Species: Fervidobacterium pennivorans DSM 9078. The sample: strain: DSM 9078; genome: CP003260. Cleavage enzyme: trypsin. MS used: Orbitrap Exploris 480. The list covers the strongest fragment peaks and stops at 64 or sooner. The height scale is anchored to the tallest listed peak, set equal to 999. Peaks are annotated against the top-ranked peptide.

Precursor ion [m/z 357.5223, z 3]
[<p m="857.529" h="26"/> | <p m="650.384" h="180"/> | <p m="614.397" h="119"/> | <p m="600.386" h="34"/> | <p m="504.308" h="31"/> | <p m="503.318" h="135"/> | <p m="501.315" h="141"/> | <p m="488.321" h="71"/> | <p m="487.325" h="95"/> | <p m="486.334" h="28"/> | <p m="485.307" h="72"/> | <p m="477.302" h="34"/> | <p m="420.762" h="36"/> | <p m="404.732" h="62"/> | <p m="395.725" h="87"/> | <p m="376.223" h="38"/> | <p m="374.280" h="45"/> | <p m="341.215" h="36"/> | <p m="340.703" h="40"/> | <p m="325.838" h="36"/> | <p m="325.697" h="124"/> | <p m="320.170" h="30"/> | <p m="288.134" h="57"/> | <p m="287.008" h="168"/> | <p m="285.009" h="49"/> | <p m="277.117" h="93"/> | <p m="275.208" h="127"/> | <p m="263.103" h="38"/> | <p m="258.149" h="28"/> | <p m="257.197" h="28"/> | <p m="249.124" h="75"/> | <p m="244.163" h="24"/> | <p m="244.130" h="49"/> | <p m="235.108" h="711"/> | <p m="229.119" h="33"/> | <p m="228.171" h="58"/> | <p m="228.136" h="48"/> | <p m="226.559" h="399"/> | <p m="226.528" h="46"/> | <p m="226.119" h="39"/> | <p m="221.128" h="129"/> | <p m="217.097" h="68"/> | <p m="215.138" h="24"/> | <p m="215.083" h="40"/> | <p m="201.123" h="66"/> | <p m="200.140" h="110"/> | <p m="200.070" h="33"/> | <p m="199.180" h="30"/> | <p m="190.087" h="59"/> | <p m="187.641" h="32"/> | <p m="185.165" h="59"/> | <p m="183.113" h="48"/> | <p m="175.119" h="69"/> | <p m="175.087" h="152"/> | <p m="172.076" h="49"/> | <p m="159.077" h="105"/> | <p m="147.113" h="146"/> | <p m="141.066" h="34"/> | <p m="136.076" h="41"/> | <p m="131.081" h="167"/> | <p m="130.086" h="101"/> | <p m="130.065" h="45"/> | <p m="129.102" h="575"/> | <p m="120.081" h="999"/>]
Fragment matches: 147.113 -> y1; 275.208 -> y2; 374.280 -> y3; 187.641 -> y3++; 503.318 -> y4; 650.384 -> y5; 325.697 -> y5++; 376.223 -> y6++; 404.732 -> y7++; 263.103 -> b2; 129.102 -> y1-H2O; 130.086 -> y1-NH3; 257.197 -> y2-H2O; 485.307 -> y4-H2O; 395.725 -> y7-H2O++; 235.108 -> a2; 131.081 -> int GT-CO; 141.066 -> int GT-H2O; 159.077 -> int GT; 201.123 -> int EV-CO; 221.128 -> int TF-CO; 228.171 -> int VK; 229.119 -> int EV; 249.124 -> int TF; 277.117 -> int FE; 120.081 -> immonium F
Top hit: DFGTFEVKK, almost certain, 99%
Modifications: none | Precursor mass error: +0.6 ppm | Share of listed intensity explained: 63% | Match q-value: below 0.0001 | From protein: Bacterial nucleoid DNA-binding protein (Ferpe_0009, H9U9H9) | Location: 46-54 | Stretches of unproven order: D1-F2